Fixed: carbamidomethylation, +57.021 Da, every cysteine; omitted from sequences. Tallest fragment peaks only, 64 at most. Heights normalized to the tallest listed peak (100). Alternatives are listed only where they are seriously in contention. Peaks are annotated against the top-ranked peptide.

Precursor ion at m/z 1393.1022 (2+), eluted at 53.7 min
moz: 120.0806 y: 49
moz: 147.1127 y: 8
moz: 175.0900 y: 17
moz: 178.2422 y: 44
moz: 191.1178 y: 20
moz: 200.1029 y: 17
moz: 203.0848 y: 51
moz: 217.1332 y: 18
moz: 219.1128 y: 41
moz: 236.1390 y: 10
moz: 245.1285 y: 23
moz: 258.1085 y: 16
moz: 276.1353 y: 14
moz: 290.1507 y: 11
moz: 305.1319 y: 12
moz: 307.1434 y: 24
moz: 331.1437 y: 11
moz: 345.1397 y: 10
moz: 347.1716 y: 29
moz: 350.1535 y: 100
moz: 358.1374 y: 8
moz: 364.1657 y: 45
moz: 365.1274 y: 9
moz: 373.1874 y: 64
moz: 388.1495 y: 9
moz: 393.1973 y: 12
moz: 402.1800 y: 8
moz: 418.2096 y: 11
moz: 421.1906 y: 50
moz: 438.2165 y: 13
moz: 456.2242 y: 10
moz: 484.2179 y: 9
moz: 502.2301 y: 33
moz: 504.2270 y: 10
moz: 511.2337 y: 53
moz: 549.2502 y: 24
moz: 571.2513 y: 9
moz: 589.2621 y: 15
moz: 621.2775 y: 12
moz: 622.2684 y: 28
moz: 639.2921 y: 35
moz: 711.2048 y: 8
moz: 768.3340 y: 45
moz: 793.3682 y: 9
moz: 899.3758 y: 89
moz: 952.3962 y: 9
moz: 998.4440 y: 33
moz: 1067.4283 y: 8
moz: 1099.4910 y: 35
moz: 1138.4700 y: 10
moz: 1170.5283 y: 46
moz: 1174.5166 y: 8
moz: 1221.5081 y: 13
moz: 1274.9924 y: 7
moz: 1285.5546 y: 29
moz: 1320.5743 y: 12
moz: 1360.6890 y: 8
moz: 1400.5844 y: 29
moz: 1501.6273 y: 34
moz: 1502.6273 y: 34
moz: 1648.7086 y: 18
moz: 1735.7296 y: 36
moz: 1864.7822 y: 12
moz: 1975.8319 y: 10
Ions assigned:
- 120.0806: Imm-F
- 147.1127: y1
- 175.0900: a2
- 191.1178: int. AF-CO
- 200.1029: int. AQ
- 203.0848: b2
- 217.1332: int. PF-CO
- 219.1128: int. AF
- 245.1285: int. PF
- 258.1085: int. QE
- 276.1353: int. FQ
- 290.1507: int. AFA
- 307.1434: y2
- 345.1397: int. QES
- 347.1716: int. FAQ
- 350.1535: b3
- 364.1657: y3
- 365.1274: int. FGC
- 373.1874: int. QPF
- 393.1973: a4
- 418.2096: int. AFAQ
- 421.1906: b4
- 502.2301: int. PFQE
- 511.2337: y4
- 549.2502: b5
- 589.2621: int. PFQES
- 622.2684: y5-NH3
- 639.2921: y5
- 768.3340: y6
- 793.3682: b7
- 899.3758: y7
- 998.4440: y8
- 1099.4910: y9
- 1170.5283: y10
- 1285.5546: y11
- 1400.5844: y12
- 1501.6273: y13
- 1502.6273: y13 iso1
- 1648.7086: y14
- 1735.7296: y15
- 1864.7822: y16
Top candidate: MAFAQPFQESFTDDATVMEQFGCK, 99%
Modified residues: only the fixed ones; Formula: C122H177N29O40S3; Mass error: +1.0 ppm; Intensity explained: 83%; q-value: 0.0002; Neutral mass: 2784.190 Da; Order not shown by the fragments: M1-A2, P6-F7

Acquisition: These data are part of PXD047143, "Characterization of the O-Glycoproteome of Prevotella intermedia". Species sampled: Prevotella intermedia ATCC 25611 = DSM 20706. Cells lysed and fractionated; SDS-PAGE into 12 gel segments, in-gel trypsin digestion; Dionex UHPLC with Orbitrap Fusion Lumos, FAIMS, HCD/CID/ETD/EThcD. The sample: strain: ATCC 25611. The protein sample was treated with trypsin for digestion. Instrument = Orbitrap Fusion Lumos; fragmentation = HCD.